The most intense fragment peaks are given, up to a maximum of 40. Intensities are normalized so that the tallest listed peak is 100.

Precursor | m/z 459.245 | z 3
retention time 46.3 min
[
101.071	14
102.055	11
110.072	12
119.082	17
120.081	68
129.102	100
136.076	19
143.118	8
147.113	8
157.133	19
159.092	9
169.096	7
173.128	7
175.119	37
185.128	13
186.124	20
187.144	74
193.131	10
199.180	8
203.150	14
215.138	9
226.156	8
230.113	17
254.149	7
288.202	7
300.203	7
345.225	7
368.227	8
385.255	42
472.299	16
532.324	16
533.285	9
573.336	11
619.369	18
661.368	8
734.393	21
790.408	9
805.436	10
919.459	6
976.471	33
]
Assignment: TLGKGEEEFPLR
Certainty: very high, 99%
Mods: none
Molecular formula: C61H98N16O20
Intensity explained: 49%
Measured neutral mass: 1374.713 Da
Order taken from the database: T1-L2, G3-K4
Peaks accounted for: 102.06 -> imm(E), 120.08 -> imm(F), 175.12 -> y_1, 186.12 -> GK internal, 187.14 -> a_2, 193.13 -> y_3 2+, 215.14 -> b_2, 254.15 -> b_3-H2O, 288.20 -> y_2, 368.23 -> y_3-NH3, 385.26 -> y_3, 532.32 -> y_4, 661.37 -> y_5, 790.41 -> y_6, 919.46 -> y_7, 976.47 -> y_8

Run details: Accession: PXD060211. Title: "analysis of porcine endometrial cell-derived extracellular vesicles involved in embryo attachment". The sample comes from Sus scrofa domesticus. The study asks how hormone treatment of primary porcine endometrial cells changes the protein cargo of their secreted extracellular vesicles and their effect on embryo attachment. Vesicles from untreated cells and from cells treated with diestrus-like estradiol plus progesterone were compared by proteomics, with three biological replicates per group. Proteins were proteolysed with trypsin. Measured on Q Exactive.